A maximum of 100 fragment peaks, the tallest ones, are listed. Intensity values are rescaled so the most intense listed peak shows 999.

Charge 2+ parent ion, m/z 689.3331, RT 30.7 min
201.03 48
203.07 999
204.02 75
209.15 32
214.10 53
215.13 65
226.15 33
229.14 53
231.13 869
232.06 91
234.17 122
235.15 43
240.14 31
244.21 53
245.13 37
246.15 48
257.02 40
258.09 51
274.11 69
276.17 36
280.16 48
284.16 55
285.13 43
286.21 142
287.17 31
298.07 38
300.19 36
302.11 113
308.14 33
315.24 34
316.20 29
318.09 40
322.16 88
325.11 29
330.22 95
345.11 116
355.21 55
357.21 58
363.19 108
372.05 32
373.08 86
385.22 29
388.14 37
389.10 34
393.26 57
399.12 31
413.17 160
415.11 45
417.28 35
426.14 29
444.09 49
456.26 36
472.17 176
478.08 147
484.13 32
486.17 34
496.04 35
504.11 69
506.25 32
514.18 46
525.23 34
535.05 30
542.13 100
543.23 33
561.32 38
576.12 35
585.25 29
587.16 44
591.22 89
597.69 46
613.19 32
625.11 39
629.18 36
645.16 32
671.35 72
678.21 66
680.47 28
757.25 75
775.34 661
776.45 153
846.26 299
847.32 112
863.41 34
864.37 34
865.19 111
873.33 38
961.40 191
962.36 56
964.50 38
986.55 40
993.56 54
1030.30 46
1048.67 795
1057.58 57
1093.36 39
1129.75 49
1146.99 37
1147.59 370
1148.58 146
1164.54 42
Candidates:
#1 VMVSDAPSLDESK	high
Monoisotopic mass: 1376.6493 Da; Precursor error: +1.7 ppm; Matched intensity: 59%; Bond coverage: 9 of 12; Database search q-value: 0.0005; Protein: Penicillin-binding protein 1A/1B (ponA, P39793); Protein positions: 58-70; Neutral mass: 1376.652 Da
Fragment matches: 203.07 -> a2; 231.13 -> b2; 234.17 -> y2; 302.11 -> a3; 330.22 -> b3; 345.11 -> y3-H2O; 363.19 -> y3; 399.12 -> b4-H2O; 417.28 -> b4; 478.08 -> y4; 514.18 -> b5-H2O; 585.25 -> b6-H2O; 591.22 -> y5; 775.34 -> y7; 776.45 -> y7 isotope; 846.26 -> y8; 847.32 -> y8 isotope; 961.40 -> y9; 962.36 -> y9 isotope; 1048.67 -> y10; 1147.59 -> y11; 1148.58 -> y11 isotope

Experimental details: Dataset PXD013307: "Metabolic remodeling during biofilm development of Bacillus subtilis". Source organism: Bacillus subtilis subsp. subtilis NCIB 3610 = ATCC 6051 = DSM 10. Conditions of this sample: strain: NCIB 3610; material: pellicle biofilm cells; time: 32 h. The protein sample was treated with trypsin for digestion. Fragmentation was carried out by HCD. MS2 resolution: low (0.5 m/z tolerance).